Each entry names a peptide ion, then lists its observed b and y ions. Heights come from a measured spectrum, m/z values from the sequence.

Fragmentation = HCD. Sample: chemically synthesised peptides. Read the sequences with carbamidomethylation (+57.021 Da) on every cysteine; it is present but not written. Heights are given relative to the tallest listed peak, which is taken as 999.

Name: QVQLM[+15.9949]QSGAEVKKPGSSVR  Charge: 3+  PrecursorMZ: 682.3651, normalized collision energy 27
BEGIN PEAKS
228.134 Th, 263 "b2"
301.666 Th, 79 "y6++"
356.193 Th, 158 "b3"
365.714 Th, 53 "y7++"
429.761 Th, 53 "y8++"
479.296 Th, 158 "y9++"
579.336 Th, 53 "y11++"
602.326 Th, 868 "y6"
607.846 Th, 289 "y12++"
651.362 Th, 447 "y13++"
715.392 Th, 605 "y14++"
730.421 Th, 184 "y7"
788.909 Th, 999 "y15++"
845.451 Th, 789 "y16++"
858.516 Th, 105 "y8"
909.481 Th, 868 "y17++"
959.015 Th, 53 "y18++"
1214.685 Th, 53 "y12"
END PEAKS

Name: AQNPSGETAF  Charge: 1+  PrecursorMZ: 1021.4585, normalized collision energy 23
BEGIN PEAKS
200.103 Th, 10 "b2"
314.146 Th, 40 "b3"
411.199 Th, 20 "b4"
498.231 Th, 70 "b5"
555.252 Th, 60 "b6"
684.295 Th, 420 "b7"
708.320 Th, 999 "y7"
785.342 Th, 340 "b8"
822.363 Th, 410 "y8"
856.380 Th, 599 "b9"
END PEAKS

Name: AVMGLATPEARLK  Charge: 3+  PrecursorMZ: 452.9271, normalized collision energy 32
BEGIN PEAKS
147.113 Th, 170 "y1"
171.113 Th, 350 "b2"
260.197 Th, 40 "y2"
302.153 Th, 210 "b3"
357.219 Th, 230 "y6++"
407.743 Th, 90 "y7++"
443.261 Th, 130 "y8++"
487.335 Th, 130 "y4"
499.803 Th, 20 "y9++"
528.314 Th, 100 "y10++"
593.834 Th, 80 "y11++"
616.378 Th, 70 "y5"
644.344 Th, 789 "b7"
713.430 Th, 999 "y6"
814.478 Th, 270 "y7"
885.515 Th, 440 "y8"
1055.621 Th, 50 "y10"
END PEAKS

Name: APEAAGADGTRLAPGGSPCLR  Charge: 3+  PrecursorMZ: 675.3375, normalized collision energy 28
BEGIN PEAKS
169.097 Th, 210 "b2"
175.119 Th, 60 "y1"
298.140 Th, 340 "b3"
369.177 Th, 190 "b4"
422.211 Th, 250 "y8++"
440.214 Th, 170 "b5"
497.235 Th, 20 "b6"
499.239 Th, 30 "b11++"
555.781 Th, 70 "b12++"
568.273 Th, 20 "b7"
591.299 Th, 140 "b13++"
671.356 Th, 370 "y13++"
728.870 Th, 180 "y14++"
746.361 Th, 50 "y7"
764.388 Th, 220 "y15++"
792.899 Th, 999 "y16++"
828.418 Th, 769 "y17++"
843.414 Th, 320 "y8"
863.936 Th, 799 "y18++"
914.451 Th, 40 "y9"
928.458 Th, 629 "y19++"
1181.591 Th, 70 "b13"
END PEAKS

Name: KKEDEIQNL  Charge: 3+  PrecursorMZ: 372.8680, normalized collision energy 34
BEGIN PEAKS
129.102 Th, 999 "b2++"
132.102 Th, 779 "y1"
246.145 Th, 70 "y2"
257.197 Th, 190 "b2"
315.658 Th, 180 "b5++"
372.200 Th, 539 "b6++"
386.240 Th, 150 "b3"
436.230 Th, 100 "b7++"
493.251 Th, 40 "b8++"
501.267 Th, 270 "b4"
630.309 Th, 969 "b5"
743.393 Th, 350 "b6"
871.452 Th, 60 "b7"
END PEAKS

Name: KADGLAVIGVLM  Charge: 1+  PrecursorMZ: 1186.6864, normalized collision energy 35
BEGIN PEAKS
200.139 Th, 40 "b2"
263.142 Th, 40 "y2"
315.166 Th, 140 "b3"
372.188 Th, 40 "b4"
485.272 Th, 340 "b5"
532.316 Th, 20 "y5"
556.309 Th, 589 "b6"
655.377 Th, 999 "b7"
768.461 Th, 569 "b8"
825.483 Th, 290 "b9"
924.551 Th, 470 "b10"
1037.635 Th, 190 "b11"
END PEAKS

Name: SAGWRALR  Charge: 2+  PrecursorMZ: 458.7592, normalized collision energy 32
BEGIN PEAKS
159.076 Th, 554 "b2"
175.119 Th, 999 "y1"
216.098 Th, 72 "b3"
258.174 Th, 12 "y4++"
288.203 Th, 84 "y2"
351.214 Th, 60 "y5++"
359.240 Th, 313 "y3"
379.725 Th, 144 "y6++"
402.177 Th, 36 "b4"
415.243 Th, 108 "y7++"
515.341 Th, 24 "y4"
558.278 Th, 132 "b5"
629.315 Th, 144 "b6"
742.399 Th, 710 "b7"
758.442 Th, 36 "y6"
END PEAKS

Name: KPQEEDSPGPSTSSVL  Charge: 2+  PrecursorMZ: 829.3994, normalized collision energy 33
BEGIN PEAKS
132.102 Th, 50 "y1"
226.155 Th, 220 "b2"
231.170 Th, 270 "y2"
318.202 Th, 20 "y3"
354.214 Th, 100 "b3"
456.209 Th, 50 "b8++"
483.256 Th, 100 "b4"
484.720 Th, 130 "b9++"
506.282 Th, 20 "y5"
533.246 Th, 210 "b10++"
576.762 Th, 210 "b11++"
612.299 Th, 120 "b5"
627.286 Th, 160 "b12++"
670.802 Th, 50 "b13++"
690.367 Th, 50 "y7"
714.318 Th, 50 "b14++"
727.326 Th, 320 "b6"
763.852 Th, 20 "b15++"
814.358 Th, 999 "b7"
844.441 Th, 190 "y9"
911.411 Th, 70 "b8"
968.432 Th, 889 "b9"
1152.517 Th, 160 "b11"
1253.564 Th, 60 "b12"
1340.596 Th, 30 "b13"
1427.629 Th, 30 "b14"
END PEAKS

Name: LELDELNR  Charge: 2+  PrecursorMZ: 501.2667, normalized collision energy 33
BEGIN PEAKS
175.119 Th, 40 "y1"
243.134 Th, 460 "b2"
289.162 Th, 60 "y2"
402.246 Th, 120 "y3"
531.289 Th, 370 "y4"
646.315 Th, 519 "y5"
759.400 Th, 999 "y6"
888.442 Th, 350 "y7"
END PEAKS